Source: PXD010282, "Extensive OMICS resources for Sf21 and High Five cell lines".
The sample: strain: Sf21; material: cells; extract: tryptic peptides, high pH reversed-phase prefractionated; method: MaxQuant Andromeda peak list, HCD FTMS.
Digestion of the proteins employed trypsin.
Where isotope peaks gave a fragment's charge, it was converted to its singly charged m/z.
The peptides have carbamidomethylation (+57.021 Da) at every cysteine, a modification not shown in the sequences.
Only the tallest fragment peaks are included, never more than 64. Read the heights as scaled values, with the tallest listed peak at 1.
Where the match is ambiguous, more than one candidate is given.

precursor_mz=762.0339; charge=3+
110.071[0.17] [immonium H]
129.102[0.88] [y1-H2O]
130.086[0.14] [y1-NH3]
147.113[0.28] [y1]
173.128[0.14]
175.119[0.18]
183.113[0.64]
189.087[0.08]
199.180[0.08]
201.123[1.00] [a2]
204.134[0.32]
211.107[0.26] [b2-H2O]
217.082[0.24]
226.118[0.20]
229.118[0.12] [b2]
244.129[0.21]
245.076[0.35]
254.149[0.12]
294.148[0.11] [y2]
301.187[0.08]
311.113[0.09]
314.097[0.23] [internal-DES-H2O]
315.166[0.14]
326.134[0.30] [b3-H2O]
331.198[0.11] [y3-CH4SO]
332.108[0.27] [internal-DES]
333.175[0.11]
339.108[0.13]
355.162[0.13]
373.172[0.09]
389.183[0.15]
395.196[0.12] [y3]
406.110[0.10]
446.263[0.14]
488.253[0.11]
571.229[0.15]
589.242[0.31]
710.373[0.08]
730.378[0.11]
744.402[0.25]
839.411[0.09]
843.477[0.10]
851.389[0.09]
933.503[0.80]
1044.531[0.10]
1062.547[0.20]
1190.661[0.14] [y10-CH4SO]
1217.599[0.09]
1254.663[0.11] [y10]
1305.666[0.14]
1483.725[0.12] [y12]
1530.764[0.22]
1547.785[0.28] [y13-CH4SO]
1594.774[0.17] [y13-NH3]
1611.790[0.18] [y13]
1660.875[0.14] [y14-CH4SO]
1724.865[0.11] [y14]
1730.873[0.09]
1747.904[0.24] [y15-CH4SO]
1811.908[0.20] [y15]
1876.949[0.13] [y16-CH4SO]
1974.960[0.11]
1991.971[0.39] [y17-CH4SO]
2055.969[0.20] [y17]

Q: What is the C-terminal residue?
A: K, that is, lysine.

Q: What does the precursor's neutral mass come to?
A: Evaluating 3 × (m/z − 1.00728) gives 2283.080 Da.

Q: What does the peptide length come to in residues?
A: 19 residues long.

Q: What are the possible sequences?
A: {"EVDESIQNDERPVHQLTM[+15.9949]K": 0.99}

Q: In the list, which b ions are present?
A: b2.

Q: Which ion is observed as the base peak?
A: Assignment for m/z 201.123: a2, i.e. the first 2 residues (EV), charge 1+, minus CO.

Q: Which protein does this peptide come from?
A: Serine/threonine-protein kinase RIO2 (LOC118274160, A0A9R0DCB8, Spodoptera frugiperda), residues 355 to 373 (shared; other genes: 1).